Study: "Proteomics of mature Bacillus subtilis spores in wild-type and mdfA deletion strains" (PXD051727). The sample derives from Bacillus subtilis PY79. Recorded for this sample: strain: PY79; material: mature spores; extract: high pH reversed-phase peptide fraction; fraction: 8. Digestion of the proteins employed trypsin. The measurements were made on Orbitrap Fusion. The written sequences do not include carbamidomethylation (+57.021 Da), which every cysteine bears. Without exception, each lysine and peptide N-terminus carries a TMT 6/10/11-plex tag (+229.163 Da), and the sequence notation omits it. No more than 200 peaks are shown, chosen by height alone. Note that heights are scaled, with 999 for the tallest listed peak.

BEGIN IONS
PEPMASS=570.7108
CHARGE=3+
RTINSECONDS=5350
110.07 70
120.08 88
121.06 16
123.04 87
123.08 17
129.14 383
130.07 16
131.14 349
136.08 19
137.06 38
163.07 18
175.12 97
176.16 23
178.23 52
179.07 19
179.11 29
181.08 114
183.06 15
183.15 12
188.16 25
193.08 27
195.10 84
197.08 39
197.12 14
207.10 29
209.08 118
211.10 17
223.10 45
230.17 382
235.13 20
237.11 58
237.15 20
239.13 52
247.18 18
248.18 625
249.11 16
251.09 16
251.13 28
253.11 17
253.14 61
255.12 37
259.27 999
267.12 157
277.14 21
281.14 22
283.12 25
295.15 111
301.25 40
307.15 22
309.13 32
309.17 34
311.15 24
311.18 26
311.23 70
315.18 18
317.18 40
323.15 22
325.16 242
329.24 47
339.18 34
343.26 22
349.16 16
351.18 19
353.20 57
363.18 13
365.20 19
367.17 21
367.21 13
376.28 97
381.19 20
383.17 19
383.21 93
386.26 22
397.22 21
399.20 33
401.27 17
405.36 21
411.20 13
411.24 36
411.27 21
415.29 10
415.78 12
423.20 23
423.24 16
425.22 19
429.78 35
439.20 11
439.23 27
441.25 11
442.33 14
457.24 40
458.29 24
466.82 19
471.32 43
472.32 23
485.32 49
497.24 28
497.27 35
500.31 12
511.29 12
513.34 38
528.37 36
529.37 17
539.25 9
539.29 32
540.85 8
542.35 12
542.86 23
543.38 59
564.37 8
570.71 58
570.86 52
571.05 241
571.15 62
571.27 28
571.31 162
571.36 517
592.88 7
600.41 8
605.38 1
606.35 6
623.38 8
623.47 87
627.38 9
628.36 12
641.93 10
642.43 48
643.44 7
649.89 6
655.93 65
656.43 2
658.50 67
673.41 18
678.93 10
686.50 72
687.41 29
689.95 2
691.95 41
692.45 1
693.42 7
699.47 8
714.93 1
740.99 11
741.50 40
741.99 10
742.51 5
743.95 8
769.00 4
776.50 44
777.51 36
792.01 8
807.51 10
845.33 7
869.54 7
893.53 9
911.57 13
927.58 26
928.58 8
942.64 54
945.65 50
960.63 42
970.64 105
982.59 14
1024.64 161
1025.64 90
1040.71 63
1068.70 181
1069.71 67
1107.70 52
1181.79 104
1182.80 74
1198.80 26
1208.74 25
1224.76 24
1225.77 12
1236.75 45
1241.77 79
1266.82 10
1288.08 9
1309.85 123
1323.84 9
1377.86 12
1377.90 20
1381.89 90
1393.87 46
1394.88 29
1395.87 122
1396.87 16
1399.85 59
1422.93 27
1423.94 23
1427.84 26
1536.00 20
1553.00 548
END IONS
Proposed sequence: VKPWVIQLLR - 0.99
Monoisotopic mass: 1709.1122 Da
Mass error: -0.9 ppm
Intensity explained: 25%
Cleavages seen: 9 of 9
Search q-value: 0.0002
Source protein: Probable ribosomal RNA small subunit methyltransferase B (rsmB, P94464)
Organism: Bacillus subtilis
Neutral mass: 1709.111 Da
Annotated peaks: 129.14 [tag reporter] | 131.14 [tag reporter] | 175.12 [y1] | 230.17 [intact tag] | 301.25 [a1] | 329.24 [b1] | 485.32 [b4²⁺] | 570.71 [precursor³⁺] | 642.43 [y5] | 643.44 [y5+i] | 658.50 [a2] | 686.50 [b2] | 741.50 [y6] | 927.58 [y7] | 928.58 [y7+i] | 1024.64 [y8] | 1025.64 [y8+i] | 1040.71 [a5] | 1068.70 [b5] | 1069.71 [b5+i] | 1181.79 [b6] | 1182.80 [b6+i] | 1309.85 [b7] | 1381.89 [y9] | 1422.93 [b8] | 1423.94 [b8+i]